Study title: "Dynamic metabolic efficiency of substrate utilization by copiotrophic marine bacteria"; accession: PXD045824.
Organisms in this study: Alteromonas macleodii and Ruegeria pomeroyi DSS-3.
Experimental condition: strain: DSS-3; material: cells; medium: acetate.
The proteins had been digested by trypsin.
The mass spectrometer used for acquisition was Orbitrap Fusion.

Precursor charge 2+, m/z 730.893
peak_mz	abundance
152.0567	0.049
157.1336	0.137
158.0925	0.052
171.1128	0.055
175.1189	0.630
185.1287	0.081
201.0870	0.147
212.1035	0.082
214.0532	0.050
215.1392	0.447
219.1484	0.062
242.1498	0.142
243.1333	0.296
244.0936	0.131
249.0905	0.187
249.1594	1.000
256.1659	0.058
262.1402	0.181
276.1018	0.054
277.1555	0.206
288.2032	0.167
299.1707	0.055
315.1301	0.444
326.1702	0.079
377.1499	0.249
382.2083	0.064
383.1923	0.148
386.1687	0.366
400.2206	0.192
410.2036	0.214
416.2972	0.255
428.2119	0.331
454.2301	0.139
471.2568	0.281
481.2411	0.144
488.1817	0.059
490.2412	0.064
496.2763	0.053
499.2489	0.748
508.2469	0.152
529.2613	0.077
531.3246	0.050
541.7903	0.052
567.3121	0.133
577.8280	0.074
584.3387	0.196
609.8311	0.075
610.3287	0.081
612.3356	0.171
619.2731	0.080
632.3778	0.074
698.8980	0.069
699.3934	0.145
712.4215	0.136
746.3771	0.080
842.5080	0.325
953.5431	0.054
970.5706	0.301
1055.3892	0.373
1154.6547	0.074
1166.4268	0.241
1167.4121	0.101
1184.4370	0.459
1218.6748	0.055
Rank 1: IETM(+15.99)QIPTDKIR
Match confidence: firm
Mods: oxidation on M4 | Molecular formula: C62H109N17O21S | Matched intensity: 29% | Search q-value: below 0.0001 | Protein match: Polyribonucleotide nucleotidyltransferase (pnp, Q5LN23) | Measured neutral mass: 1459.771 Da | Stretches of unproven order: I1-E2, T3-M4, I6-P7
Identified fragments:
| m/z | ion |
|---|---|
| 158.09 | y1-NH3+ |
| 175.12 | y1+ |
| 215.14 | a2+ |
| 243.13 | b2+ |
| 288.20 | y2+ |
| 326.17 | b3-H2O+ |
| 377.15 | int. TM(+15.99)Q |
| 416.30 | y3+ |
| 531.32 | y4+ |
| 577.83 | y10-CH4SO++ |
| 609.83 | y10++ |
| 610.33 | y10++ isotope |
| 619.27 | b5+ |
| 632.38 | y5+ |
| 698.90 | p-CH4SO++ |
| 842.51 | y7+ |
| 953.54 | y8-NH3+ |
| 970.57 | y8+ |
| 1154.65 | y10-CH4SO+ |